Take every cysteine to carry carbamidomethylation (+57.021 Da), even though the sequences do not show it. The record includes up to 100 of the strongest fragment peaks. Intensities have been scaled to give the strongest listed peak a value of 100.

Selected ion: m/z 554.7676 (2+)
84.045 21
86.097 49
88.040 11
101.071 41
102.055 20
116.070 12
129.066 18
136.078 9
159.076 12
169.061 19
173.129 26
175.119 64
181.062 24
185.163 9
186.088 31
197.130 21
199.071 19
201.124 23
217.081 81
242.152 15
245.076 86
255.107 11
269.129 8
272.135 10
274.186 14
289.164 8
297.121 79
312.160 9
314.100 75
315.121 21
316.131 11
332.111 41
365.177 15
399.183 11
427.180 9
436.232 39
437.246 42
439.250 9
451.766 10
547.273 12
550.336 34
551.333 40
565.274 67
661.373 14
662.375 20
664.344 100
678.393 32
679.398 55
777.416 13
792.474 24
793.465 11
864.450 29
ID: DESLVEFNR
Estimated probability: 99%
Next best: none close
PTMs: none; Formula: C47H73N13O18; Monoisotopic mass: 1107.5197 Da; Precursor error: +0.9 ppm; Matched intensity: 53%; Bonds covered: 7 of 8; From protein: Arginine--tRNA ligase (argS, Q04I94); Protein positions: 233-241; Observed mass: 1107.521 Da
Fragment ions:
m/z 175.119: y1
m/z 289.164: y2
m/z 436.232: y3
m/z 565.274: y4
m/z 664.344: y5
m/z 777.416: y6
m/z 864.450: y7
m/z 245.076: b2
m/z 332.111: b3
m/z 272.135: y2-NH3
m/z 547.273: y4-H2O
m/z 314.100: b3-H2O
m/z 427.180: b4-H2O
m/z 88.040: a1
m/z 217.081: a2
m/z 173.129: internal-SL-CO
m/z 201.124: internal-SL
m/z 84.045: Imm-E-H2O
m/z 86.097: Imm-L/I
m/z 102.055: Imm-E

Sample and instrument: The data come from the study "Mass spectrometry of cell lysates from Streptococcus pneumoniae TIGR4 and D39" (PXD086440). Organisms in this study: Streptococcus pneumoniae TIGR4 and Streptococcus pneumoniae D39. The sample was digested using trypsin. Instrument used: Q Exactive HF.